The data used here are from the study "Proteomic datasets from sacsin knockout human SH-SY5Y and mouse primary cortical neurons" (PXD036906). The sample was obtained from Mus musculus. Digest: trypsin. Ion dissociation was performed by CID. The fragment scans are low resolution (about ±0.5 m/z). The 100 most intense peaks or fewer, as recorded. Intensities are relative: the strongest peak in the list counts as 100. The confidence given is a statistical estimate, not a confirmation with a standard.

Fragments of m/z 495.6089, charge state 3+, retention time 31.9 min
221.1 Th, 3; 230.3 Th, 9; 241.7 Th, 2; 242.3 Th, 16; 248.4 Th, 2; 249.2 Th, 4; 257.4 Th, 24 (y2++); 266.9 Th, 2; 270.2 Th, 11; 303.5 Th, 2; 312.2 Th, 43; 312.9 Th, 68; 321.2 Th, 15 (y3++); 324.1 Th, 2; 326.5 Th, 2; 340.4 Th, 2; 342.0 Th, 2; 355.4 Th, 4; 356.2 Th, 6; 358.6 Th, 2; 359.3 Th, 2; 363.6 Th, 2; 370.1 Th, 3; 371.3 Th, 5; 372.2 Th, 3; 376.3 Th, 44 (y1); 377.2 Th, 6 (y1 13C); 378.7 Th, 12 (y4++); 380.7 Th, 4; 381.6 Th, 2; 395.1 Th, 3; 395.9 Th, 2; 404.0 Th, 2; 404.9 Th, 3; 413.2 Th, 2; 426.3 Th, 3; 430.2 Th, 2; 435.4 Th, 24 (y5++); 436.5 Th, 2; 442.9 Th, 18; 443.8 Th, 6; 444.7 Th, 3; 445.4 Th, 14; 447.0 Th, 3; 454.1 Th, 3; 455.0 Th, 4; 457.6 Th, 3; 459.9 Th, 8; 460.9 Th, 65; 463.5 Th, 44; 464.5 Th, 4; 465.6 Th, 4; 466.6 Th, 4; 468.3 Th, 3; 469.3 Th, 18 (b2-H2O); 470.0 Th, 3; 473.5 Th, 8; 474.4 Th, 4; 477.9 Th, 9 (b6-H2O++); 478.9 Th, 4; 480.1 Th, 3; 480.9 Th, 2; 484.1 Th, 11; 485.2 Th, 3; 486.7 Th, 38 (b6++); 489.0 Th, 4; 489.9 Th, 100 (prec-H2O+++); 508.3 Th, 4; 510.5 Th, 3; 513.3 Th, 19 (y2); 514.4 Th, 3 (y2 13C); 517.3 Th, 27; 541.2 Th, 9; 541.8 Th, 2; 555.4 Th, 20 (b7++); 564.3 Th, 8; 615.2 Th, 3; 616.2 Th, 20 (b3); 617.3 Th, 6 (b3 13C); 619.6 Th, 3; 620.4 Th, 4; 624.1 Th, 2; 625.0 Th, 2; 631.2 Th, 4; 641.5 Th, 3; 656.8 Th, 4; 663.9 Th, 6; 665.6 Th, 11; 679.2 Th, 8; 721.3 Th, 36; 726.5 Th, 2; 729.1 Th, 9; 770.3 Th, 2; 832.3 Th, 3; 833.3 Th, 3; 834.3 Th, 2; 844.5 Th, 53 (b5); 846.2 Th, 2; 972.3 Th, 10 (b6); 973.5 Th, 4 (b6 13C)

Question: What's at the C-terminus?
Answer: It is lysine (K).

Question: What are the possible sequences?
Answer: [TMT6plex]-EQELDQHK[TMT6plex]
Conf.: probable, 95%

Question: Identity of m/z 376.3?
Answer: That peak, m/z 376.3, is y1: the last residue (K), charge 1+.